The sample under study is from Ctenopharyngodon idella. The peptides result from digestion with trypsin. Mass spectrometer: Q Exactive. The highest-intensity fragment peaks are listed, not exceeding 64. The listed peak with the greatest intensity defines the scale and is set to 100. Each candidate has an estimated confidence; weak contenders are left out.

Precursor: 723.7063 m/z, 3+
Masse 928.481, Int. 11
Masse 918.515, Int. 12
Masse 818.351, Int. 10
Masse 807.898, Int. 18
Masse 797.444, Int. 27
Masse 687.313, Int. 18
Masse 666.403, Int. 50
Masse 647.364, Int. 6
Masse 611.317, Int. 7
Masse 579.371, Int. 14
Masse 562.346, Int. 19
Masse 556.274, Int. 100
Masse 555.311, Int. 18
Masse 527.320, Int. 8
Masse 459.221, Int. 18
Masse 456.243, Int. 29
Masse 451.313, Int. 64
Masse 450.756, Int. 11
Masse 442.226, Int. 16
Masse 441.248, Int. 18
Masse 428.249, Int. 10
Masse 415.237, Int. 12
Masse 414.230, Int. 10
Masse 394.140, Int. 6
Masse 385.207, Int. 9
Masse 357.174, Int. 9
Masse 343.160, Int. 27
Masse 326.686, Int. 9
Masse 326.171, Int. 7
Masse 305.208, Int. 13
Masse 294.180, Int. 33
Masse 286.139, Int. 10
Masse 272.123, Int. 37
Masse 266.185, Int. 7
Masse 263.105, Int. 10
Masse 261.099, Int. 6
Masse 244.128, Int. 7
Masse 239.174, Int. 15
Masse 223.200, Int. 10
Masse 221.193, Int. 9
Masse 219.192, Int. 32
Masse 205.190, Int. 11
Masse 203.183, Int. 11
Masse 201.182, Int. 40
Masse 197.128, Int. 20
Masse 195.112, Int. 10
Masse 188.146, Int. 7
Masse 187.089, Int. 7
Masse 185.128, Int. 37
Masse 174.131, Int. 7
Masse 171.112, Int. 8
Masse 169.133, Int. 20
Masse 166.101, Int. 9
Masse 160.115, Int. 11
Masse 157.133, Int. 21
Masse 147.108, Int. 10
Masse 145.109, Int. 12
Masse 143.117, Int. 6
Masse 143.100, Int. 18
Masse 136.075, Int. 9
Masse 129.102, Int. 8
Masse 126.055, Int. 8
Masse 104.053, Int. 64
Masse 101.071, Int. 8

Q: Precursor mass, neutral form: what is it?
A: Multiplying (m/z − 1.00728) by 3 gives a neutral mass of 2168.097 Da.

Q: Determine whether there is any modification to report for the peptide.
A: Yes, the following: an iTRAQ 8-plex tag on K17.

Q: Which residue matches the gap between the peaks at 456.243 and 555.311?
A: Delta = 99.068; match: valine (V) (residue mass 99.068).

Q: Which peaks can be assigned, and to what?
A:
101.071	Imm-Q
104.053	Imm-M
157.133	a2
185.128	b2
266.185	b3-H2O
272.123	internal VDG
286.139	internal AVD
294.180	internal VPP
305.208	cleaved tag
343.160	internal AVDG
394.140	internal FDM
428.249	a5
441.248	internal PPVF
451.313	y1
456.243	b5
459.221	internal PVFD
555.311	b6
556.274	internal PPVFD
562.346	y2-NH3
579.371	y2
666.403	y3
687.313	internal PPVFDM
797.444	y4
807.898	y11²⁺
928.481	y5

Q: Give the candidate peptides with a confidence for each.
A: IAVDGVPPVFDMMMSQK(+304.21)
Confidence: 99%
Alternatives: -